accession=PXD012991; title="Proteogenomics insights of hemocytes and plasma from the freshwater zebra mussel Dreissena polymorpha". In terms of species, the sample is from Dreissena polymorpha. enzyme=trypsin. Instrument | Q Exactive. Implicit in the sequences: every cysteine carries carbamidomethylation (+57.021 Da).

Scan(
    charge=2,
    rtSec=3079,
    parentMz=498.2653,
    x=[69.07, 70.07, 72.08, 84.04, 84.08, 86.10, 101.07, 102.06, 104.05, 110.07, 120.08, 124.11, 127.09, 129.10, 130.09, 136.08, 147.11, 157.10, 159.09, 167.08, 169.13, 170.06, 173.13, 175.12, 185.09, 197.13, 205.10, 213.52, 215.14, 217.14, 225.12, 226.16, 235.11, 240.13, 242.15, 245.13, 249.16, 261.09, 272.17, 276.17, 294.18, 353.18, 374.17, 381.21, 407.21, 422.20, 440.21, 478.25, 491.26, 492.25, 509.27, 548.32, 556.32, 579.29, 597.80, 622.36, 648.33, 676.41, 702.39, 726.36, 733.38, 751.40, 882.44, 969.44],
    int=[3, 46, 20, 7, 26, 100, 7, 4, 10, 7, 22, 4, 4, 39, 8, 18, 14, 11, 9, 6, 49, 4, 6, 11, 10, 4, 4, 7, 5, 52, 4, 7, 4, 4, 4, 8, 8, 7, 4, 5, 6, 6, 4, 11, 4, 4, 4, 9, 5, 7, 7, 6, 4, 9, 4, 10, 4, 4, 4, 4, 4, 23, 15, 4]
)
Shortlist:
  IMEIQSFK [99%]
Chemical formula: C45H74N10O13S
Calculated mass: 994.5158 Da
Precursor mass error: +0.3 ppm
Explained intensity: 56%
Backbone bonds with an ion: 7 of 7
Organism: Dreissena polymorpha
Explained peaks: 147.11 = y1+, 294.18 = y2+, 381.21 = y3+, 509.27 = y4+, 622.36 = y5+, 751.40 = y6+, 882.44 = y7+, 245.13 = b2+, 374.17 = b3+, 129.10 = y1-H2O+, 130.09 = y1-NH3+, 276.17 = y2-H2O+, 491.26 = y4-H2O+, 492.25 = y4-NH3+, 733.38 = y6-H2O+, 217.14 = a2+, 235.11 = int(SF), 242.15 = int(IQ), 261.09 = int(ME), 84.04 = immonium E-H2O, 84.08 = immonium K-NH3, 86.10 = immonium L/I, 101.07 = immonium Q, 102.06 = immonium E, 104.05 = immonium M, 120.08 = immonium F